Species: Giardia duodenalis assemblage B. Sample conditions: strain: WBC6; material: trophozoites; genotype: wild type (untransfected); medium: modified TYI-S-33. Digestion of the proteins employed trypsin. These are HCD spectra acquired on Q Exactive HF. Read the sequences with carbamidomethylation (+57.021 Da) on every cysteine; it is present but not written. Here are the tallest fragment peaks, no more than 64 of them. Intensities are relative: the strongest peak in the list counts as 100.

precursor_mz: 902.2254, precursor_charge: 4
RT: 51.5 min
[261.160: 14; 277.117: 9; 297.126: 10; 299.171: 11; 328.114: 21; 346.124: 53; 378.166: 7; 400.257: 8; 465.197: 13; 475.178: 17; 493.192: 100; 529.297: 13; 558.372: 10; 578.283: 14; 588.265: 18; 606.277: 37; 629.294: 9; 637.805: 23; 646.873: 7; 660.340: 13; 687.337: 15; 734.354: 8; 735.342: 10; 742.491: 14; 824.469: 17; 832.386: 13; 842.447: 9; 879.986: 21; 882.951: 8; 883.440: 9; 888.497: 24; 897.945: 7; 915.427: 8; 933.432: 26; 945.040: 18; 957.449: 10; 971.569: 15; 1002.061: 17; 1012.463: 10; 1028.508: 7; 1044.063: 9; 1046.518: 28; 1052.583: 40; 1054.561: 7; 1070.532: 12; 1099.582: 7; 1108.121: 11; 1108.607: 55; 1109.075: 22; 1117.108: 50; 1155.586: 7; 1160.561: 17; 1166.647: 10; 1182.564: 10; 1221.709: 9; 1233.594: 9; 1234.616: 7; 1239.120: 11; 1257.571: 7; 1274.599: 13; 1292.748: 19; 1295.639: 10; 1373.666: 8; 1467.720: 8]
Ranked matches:
1. KSLAEMGDTLNNVETNLQNQIAIHNDAIAALRK [50%]
2. KSLAEMGDTLNNVETNLQNQIAIHNDALAALRK [50%]
The sequence fits with Ile and with Leu.
Peak assignments, taking the likeliest candidate: y10+ at 1108.607, y20++ at 1117.108, y19++ at 1052.583, b10+ at 1046.518, b9+ at 933.432, y16++ at 888.497, b12++ at 637.805, y16-NH3++ at 879.986, y12+ at 1292.748, y17++ at 945.040, y18++ at 1002.061, y15++ at 824.469, b11+ at 1160.561, b13++ at 687.337, y9+ at 971.569, y7+ at 742.491, b5+ at 529.297, b8+ at 832.386, b12+ at 1274.599, b6+ at 660.340, y5+ at 558.372, y21++ at 1166.647, y11+ at 1221.709, y19-NH3++ at 1044.063, b12-NH3++ at 629.294, b9-H2O+ at 915.427, b13+ at 1373.666, b4+ at 400.257, b10-H2O+ at 1028.508, y12++ at 646.873, b12-NH3+ at 1257.571